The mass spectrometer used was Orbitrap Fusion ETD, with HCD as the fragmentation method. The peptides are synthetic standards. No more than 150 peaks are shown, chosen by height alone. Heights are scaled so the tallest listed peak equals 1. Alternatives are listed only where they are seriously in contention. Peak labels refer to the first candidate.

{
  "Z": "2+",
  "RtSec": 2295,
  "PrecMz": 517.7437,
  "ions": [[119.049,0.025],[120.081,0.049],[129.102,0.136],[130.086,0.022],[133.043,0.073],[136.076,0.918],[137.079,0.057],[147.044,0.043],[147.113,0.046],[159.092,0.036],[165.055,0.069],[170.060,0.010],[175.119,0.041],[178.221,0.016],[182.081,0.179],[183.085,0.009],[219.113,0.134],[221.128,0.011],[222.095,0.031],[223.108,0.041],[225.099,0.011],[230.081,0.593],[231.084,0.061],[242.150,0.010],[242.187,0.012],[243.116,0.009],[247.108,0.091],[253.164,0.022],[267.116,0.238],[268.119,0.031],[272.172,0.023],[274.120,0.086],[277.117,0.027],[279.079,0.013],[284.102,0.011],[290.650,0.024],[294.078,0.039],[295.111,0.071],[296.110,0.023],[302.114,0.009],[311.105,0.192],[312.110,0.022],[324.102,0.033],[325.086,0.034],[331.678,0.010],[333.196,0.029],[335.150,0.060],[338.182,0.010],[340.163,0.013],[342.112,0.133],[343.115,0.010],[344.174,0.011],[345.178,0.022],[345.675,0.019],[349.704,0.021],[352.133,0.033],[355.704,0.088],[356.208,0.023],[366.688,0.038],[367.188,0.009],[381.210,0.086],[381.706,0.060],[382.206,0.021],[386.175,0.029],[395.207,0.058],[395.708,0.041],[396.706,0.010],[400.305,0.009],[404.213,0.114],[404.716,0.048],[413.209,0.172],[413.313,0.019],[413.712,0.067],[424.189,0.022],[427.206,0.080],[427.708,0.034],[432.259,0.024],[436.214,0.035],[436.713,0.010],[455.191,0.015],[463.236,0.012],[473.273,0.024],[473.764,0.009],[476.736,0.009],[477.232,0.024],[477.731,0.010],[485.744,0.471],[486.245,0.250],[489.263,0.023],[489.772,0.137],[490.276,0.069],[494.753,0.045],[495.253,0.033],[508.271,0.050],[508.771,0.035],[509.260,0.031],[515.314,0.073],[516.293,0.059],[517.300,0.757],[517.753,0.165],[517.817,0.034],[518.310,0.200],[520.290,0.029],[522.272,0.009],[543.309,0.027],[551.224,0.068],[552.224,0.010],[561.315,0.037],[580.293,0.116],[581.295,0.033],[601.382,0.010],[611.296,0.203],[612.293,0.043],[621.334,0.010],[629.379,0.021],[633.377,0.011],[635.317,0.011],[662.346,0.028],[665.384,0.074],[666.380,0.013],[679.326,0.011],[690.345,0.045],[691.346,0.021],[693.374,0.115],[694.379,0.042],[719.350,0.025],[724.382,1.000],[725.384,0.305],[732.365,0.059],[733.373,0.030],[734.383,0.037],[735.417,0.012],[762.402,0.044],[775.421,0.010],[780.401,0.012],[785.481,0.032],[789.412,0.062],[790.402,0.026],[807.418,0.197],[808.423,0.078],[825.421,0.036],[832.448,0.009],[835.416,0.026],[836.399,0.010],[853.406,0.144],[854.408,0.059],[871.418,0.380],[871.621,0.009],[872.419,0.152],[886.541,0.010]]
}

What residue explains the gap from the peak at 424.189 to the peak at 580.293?
The gap amounts to 156.104; the matching residue is arginine (R) at residue mass 156.101.

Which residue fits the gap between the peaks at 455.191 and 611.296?
The match is arginine (R): gap 156.105, residue mass 156.101.

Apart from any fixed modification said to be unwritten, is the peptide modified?
Yes, the peptide has oxidation on M2 and carbamidomethylation on C6.

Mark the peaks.
- y1 +Y, 182.081
- y2 +C(cam), 342.112
- y3 +L, 455.191
- y4 +R, 611.296
- y5 +L, 724.382
- y6 +M(ox), 871.418
- y6++, 436.214
- b2 +YM(ox), 311.105
- b3 +L, 424.189
- b4 +R, 580.293
- b4++, 290.650
- b5 +L, 693.374
- b6 +C(cam), 853.406
- b6++, 427.206
- y2-H2O, 324.102
- y6-CH4SO, 807.418
- y6-CH4SO++, 404.213
- b2-CH4SO, 247.108
- b4-CH4SO, 516.293
- b5-CH4SO, 629.379
- b5-H2O++, 338.182
- b6-CH4SO, 789.412
- a5, 665.384
- precursor-CH4SO++, 485.744
- internal-LC(cam), 274.120
- internal-LRLC(cam), 543.309
- imm C(cam), 133.043
- imm Y, 136.076
- imm Y 13C, 137.079
- y1 13C, 183.085
- b2 13C, 312.110
- y2 13C, 343.115
- y6-CH4SO++ 13C, 404.716
- b6++ 13C, 427.708
- y6++ 13C, 436.713
- precursor-CH4SO++ 13C, 486.245
- b4 13C, 581.295
- b5 13C, 694.379
- y5 13C, 725.384
- y6-CH4SO 13C, 808.423
- b6 13C, 854.408
- y6 13C, 872.419

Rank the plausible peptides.
YM(ox)LRLC(cam)Y
ID confidence: 0.99

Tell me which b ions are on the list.
b2, b3, b4, b5 and b6.

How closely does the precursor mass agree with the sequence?
We calculate m/z 517.7435, so the error is +0.3 ppm.